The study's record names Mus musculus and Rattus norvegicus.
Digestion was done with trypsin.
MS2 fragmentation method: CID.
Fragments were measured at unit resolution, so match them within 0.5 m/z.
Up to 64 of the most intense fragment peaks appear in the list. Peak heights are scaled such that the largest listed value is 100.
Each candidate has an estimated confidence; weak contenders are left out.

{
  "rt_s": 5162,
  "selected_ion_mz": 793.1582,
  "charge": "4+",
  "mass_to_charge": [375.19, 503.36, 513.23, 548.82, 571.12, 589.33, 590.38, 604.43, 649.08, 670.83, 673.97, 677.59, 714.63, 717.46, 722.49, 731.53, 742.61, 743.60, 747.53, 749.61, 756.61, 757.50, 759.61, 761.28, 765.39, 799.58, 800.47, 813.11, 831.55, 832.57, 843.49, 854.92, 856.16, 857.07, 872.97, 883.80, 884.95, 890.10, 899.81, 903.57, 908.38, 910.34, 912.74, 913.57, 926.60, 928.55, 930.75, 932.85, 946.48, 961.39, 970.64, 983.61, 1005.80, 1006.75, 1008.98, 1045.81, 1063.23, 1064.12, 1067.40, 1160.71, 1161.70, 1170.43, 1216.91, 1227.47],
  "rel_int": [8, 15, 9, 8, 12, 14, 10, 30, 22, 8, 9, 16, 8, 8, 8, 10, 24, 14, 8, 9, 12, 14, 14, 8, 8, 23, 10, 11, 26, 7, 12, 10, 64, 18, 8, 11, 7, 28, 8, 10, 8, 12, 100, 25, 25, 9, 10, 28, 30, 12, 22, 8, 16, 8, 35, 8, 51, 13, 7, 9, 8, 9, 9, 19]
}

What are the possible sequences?
1) NKDHGMLSAAASLGMILLWDVDGGLTQIDK | 99%

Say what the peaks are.
- y3+, 375.19
- y4+, 503.36
- b10++, 513.23
- b11++, 548.82
- y5+, 604.43
- b13++, 649.08
- y12++, 673.97
- b14++, 677.59
- y6+, 717.46
- y7-NH3+, 757.50
- b16++ or b23+++, 799.58
- y8+, 831.55
- y8+ iso1, 832.57
- y15++, 843.49
- b17++, 856.16
- b26+++, 890.10
- b18-H2O++, 903.57
- b18++, 912.74
- y9-H2O+ or y17-H2O++, 928.55
- y9+, 946.48
- b19++, 1005.80
- b29+++, 1008.98
- y10+, 1045.81
- b20++, 1063.23
- y11+, 1160.71
- y11+ iso1, 1161.70
- b22++, 1170.43
- b24++, 1227.47